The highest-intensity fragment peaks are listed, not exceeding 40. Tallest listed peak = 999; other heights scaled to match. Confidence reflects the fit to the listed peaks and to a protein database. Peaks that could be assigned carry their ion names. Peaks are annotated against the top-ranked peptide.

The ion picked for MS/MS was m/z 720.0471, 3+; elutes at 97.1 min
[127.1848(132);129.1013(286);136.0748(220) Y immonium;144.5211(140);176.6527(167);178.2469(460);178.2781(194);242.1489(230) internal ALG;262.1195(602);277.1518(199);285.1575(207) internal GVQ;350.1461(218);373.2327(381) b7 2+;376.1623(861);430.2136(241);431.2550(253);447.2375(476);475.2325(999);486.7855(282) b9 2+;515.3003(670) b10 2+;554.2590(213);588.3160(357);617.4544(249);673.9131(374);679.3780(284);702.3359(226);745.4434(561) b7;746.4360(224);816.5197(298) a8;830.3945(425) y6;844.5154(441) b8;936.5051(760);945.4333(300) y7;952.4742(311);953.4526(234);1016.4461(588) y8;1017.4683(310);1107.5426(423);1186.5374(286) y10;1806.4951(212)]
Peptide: HRPIALGVQGLADTYMM(ox)LR
Probability: 45%
Next best: HRPIALGVQGLADTYM(ox)MLR (45%)
The fragments leave the site open.
Precursor neutral mass: 2157.119 Da

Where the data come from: Conditions of this sample: organism: Saccharomyces cerevisiae. Protease: trypsin. Tandem mass spectra were obtained by HCD.